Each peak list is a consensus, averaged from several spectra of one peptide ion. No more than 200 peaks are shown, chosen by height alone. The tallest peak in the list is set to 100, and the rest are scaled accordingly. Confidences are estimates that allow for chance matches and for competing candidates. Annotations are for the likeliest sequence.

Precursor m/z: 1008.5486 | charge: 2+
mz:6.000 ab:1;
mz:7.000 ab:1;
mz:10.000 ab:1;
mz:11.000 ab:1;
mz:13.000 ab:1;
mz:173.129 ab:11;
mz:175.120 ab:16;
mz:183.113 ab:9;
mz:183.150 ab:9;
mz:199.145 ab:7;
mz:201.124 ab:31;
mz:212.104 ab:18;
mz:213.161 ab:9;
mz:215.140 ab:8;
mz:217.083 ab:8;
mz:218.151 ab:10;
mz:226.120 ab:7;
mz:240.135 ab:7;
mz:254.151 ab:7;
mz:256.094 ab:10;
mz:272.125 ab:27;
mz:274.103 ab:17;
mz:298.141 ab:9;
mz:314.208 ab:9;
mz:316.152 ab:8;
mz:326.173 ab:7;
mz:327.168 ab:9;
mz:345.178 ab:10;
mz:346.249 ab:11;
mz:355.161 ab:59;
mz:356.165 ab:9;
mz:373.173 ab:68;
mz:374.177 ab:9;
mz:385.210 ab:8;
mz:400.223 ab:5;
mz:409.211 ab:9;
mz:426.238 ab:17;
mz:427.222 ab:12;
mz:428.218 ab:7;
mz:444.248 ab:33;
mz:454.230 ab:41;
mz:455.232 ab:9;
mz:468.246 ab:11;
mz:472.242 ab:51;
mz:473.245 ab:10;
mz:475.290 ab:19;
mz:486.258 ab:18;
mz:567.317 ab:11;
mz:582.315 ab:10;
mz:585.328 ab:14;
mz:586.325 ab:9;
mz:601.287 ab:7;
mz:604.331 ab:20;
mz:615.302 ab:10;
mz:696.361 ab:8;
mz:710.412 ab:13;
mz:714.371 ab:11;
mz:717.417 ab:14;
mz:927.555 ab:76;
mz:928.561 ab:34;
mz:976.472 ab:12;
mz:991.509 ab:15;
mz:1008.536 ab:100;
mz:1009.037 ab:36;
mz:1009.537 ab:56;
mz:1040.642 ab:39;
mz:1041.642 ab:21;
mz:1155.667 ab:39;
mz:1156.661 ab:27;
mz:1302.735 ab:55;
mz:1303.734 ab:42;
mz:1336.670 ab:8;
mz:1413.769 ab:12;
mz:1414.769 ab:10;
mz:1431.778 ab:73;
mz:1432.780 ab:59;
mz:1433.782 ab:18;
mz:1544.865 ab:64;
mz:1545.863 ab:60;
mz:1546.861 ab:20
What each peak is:
- 218.151: y2 +AK
- 346.249: y3 +K
- 475.290: y4 +E
- 604.331: y5 +E
- 717.417: y6 +L
- 927.555: y8 +PL
- 1040.642: y9 +L
- 1155.667: y10 +D
- 1302.735: y11 +F
- 1431.778: y12 +E
- 1544.865: y13 +I
- 272.125: b3 +VGD
- 373.173: b4 +T
- 472.242: b5 +V
- 585.328: b6 +I
- 714.371: b7 +E
- 976.472: b9 +FD
- 201.124: y2-NH3
- 1413.769: y12-H2O
- 355.161: b4-H2O
- 454.230: b5-H2O
- 567.317: b6-H2O
- 696.361: b7-H2O
- 345.178: a4
- 444.248: a5
- 213.161: internal VI
- 217.083: internal DT
- 256.094: internal GDT-H2O
- 274.103: internal GDT
- 298.141: internal DTV-H2O
- 314.208: internal TVI
- 316.152: internal DTV
- 326.173: internal DLP
- 473.245: internal FDLP
- 582.315: internal PLLEE
- 710.412: internal PLLEEK
- 356.165: b4-H2O 13C
- 374.177: b4 13C
- 455.232: b5-H2O 13C
- 586.325: b6 13C
- 928.561: y8 13C
- 1041.642: y9 13C
- 1156.661: y10 13C
- 1303.734: y11 13C
- 1414.769: y12-H2O 13C
- 1432.780: y12 13C
- 1433.782: y12 13C2
- 1545.863: y13 13C
- 1546.861: y13 13C2
Peptide matches:
  VGDTVIEFDLPLLEEKAK (near certain)
Formula: C92H150N20O30
Monoisotopic mass: 2015.0827 Da
Source protein: PTS system glucose-specific EIIA component (crr, P69783)
Species: Escherichia coli

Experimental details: Sample origin: Escherichia coli. The peptide ions were fragmented by HCD.